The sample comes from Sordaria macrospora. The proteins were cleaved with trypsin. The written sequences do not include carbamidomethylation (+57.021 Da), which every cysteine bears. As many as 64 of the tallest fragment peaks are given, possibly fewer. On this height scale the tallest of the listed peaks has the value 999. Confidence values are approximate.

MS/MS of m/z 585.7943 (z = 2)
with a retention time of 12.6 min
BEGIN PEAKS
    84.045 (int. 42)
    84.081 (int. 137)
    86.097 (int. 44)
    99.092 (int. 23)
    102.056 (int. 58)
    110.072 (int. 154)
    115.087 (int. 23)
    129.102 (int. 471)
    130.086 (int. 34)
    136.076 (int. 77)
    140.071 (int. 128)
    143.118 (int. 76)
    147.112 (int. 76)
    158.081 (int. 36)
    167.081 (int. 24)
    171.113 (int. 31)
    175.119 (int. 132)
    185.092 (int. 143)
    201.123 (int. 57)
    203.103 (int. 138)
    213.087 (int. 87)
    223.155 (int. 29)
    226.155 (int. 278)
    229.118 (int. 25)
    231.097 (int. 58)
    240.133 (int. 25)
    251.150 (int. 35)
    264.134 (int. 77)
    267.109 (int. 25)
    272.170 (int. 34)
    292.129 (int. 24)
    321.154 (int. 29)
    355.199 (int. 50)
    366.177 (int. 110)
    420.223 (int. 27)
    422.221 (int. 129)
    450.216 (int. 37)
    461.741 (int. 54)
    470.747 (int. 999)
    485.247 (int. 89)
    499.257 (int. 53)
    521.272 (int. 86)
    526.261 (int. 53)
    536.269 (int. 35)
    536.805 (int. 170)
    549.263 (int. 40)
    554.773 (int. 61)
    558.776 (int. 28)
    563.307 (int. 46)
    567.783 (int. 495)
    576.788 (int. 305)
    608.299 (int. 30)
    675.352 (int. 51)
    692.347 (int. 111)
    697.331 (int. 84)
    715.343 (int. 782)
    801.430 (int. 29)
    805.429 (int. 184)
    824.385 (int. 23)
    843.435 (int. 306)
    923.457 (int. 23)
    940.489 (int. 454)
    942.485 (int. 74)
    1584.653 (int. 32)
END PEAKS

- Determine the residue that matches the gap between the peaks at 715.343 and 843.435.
  Difference 128.092, in line with lysine (K) (residue mass 128.095).

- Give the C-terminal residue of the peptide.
  Residue: arginine (R).

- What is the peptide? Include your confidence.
  1. ETPKETFYR [0.99]

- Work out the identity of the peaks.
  {"imm(E-H2O)": 84.045, "imm(K-NH3)": 84.081, "a_1": 102.056, "imm(Y)": 136.076, "y_1": 175.119, "a_2": 203.103, "b_2-H2O": 213.087, "internal PK": 226.155, "b_2": 231.097, "y_2-NH3": 321.154, "internal PKE": 355.199, "y_6^2": 422.221, "y_7-H2O^2": 461.741, "y_7^2": 470.747, "y_3": 485.247, "y_8^2": 521.272, "prec-H2O^2": 576.788, "y_5-H2O": 697.331, "y_5": 715.343, "y_6": 843.435, "y_7-NH3": 923.457, "y_7": 940.489}

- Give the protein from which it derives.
  C-CAP/cofactor C-like domain-containing protein (SMACR_03695, A0A8S9A1S2), residues 10 to 18.

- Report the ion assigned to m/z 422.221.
  The identity of the m/z 422.221 peak is y_6^2: the last 6 residues (KETFYR), charge 2+.

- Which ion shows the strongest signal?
  Peak m/z 470.747 -> y_7^2: the last 7 residues (PKETFYR), charge 2+.

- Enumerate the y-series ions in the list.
  y1, y3, y5, y6, y7 and y8.